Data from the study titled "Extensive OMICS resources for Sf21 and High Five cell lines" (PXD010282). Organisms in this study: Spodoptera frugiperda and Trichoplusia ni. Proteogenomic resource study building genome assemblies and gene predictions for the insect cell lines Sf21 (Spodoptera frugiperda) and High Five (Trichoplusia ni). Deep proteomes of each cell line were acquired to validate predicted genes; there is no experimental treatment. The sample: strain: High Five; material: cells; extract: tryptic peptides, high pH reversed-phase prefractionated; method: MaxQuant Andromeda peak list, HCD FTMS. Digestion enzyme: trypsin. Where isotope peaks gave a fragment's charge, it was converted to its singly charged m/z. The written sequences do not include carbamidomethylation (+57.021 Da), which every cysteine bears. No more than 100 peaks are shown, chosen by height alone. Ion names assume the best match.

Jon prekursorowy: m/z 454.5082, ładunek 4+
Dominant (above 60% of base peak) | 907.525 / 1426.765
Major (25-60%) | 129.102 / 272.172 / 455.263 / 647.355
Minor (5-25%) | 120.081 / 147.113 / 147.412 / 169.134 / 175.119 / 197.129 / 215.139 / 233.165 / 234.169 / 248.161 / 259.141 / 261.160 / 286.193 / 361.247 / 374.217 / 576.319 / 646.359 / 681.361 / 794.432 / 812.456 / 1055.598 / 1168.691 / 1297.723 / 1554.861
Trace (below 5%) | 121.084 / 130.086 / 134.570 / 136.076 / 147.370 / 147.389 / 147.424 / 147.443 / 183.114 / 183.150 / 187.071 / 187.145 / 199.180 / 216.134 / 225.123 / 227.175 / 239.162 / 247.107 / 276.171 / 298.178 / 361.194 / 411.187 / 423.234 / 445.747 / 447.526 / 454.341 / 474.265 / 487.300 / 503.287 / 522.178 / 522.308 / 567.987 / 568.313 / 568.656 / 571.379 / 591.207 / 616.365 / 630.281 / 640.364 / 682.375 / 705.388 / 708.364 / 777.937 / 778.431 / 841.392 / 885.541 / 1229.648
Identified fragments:
F immonium: 120.08
F immonium isotope: 121.08
y1: 175.12
a2: 233.17
b2: 261.16
y3: 374.22
y4: 487.30
y14^3: 567.99
y11-18^2: 640.36
y13^2: 777.94
y7: 812.46
y9: 1055.60
y10: 1168.69
b10: 1229.65
y11: 1297.72
y12: 1426.77
y13: 1554.86
Possible identities:
1. IFKEEISRPEVLAQR, probability 0.99
PTMs: none; Chemical formula: C81H135N23O24; Explained intensity: 36%; Protein match: Uncharacterized protein LOC113503664 (LOC113503664, A0A7E5WL72); Location: 1131-1145; Neutral mass: 1814.004 Da; Residues the ladder does not order: S7-R8, P9-E10, A13-Q14